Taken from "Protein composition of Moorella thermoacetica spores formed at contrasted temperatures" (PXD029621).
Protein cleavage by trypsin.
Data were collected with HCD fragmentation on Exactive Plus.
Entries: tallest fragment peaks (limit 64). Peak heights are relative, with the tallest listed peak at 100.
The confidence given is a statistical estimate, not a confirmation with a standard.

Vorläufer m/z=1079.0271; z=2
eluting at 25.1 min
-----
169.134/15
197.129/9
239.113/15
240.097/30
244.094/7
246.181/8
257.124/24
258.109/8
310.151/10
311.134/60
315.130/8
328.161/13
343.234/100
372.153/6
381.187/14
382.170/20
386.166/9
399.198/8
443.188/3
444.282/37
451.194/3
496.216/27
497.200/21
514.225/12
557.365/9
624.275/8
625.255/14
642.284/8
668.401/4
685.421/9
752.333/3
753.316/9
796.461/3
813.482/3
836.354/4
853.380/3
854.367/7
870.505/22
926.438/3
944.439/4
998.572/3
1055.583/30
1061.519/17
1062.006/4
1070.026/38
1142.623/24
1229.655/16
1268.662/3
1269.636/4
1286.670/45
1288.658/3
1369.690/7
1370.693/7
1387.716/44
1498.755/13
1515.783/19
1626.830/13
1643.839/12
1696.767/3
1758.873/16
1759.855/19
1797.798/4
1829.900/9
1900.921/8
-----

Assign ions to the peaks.
mz,ion
343.23,y3
311.13,b3-NH3
1286.67,y13
1387.72,y14
1070.03,parent-H2O²⁺
444.28,y4
240.10,b2-NH3
1055.58,y10
496.22,b5-H2O
257.12,b2
1142.62,y11
870.51,y8
497.20,b5-NH3
382.17,b4-NH3
1515.78,y15
1229.66,y12
1758.87,y17
239.11,b2-H2O
169.13,internal-PV-CO
381.19,b4-H2O
625.26,b6-NH3
328.16,b3
1498.76,y15-NH3
514.23,b5
1643.84,y16
310.15,b3-H2O
557.37,y5
197.13,internal-PV
685.42,y6
1829.90,y18
753.32,b7-NH3
386.17,internal-QAAD
1900.92,y19
315.13,internal-ADQ
399.20,b4
642.28,b6
624.28,b6-H2O
258.11,internal-AAD
246.18,y2
1370.69,y14-NH3
854.37,b8-NH3
244.09,internal-DQ
372.15,internal-DQQ
668.40,y6-NH3
1269.64,y13-NH3
1797.80,b18-NH3
796.46,y7-NH3
813.48,y7
1268.66,y13-H2O
443.19,internal-ADQQ
853.38,b8-H2O
752.33,b7-H2O

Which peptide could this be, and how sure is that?
QQAADQQTGSSGQGQQLTPVK
Estimated confidence: confident
Alternatives: none found

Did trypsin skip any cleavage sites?
Missed cleavages: none.